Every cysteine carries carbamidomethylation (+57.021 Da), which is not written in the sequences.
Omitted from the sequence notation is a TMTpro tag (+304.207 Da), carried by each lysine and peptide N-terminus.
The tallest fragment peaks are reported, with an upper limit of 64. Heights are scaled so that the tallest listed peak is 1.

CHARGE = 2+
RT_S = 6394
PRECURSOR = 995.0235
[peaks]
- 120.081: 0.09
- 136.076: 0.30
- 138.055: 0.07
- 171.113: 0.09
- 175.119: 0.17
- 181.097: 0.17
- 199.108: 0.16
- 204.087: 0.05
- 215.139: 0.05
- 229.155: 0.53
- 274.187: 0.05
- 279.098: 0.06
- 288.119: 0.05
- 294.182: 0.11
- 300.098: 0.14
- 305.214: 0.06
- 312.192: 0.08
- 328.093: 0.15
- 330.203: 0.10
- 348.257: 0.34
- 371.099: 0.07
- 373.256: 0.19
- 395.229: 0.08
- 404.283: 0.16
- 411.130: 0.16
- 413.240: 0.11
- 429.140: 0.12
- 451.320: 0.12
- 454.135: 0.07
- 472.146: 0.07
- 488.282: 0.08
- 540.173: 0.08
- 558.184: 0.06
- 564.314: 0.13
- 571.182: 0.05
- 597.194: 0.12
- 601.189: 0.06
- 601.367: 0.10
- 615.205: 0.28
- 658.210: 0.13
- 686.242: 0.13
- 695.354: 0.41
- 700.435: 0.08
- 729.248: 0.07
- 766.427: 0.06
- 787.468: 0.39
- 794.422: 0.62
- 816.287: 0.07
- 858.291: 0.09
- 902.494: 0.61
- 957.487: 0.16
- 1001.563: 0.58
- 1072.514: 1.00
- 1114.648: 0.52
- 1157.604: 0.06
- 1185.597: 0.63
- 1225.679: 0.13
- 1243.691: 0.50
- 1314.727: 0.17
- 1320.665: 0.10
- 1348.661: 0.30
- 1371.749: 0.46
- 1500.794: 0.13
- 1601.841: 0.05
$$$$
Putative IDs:
1. VCMVYDLYPTLTPL	0.99
Share of listed intensity explained: 39%
Bonds covered: 10 of 13
Source protein: Bifunctional purine biosynthesis protein ATIC (Atic, O35567)
Location: 286-299
Organism: Rattus norvegicus
Order taken from the database: P9-L11, P13-L14
Annotated peaks:
| m/z | ion |
|---|---|
| 136.08 | immonium Y |
| 229.16 | y2 |
| 305.21 | whole tag |
| 312.19 | y3-H2O |
| 330.20 | y3 |
| 404.28 | b1 |
| 413.24 | internal PTLT |
| 564.31 | b2 |
| 695.35 | b3 |
| 766.43 | a4 |
| 794.42 | b4 |
| 957.49 | b5 |
| 1072.51 | b6 |
| 1157.60 | a7 |
| 1185.60 | b7 |
| 1320.67 | a8 |
| 1348.66 | b8 |

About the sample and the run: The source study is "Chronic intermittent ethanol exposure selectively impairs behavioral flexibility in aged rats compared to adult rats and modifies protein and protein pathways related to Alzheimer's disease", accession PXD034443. The sample analysed here came from Rattus norvegicus. Protease for the digest: trypsin. Instrument: Q Exactive HF.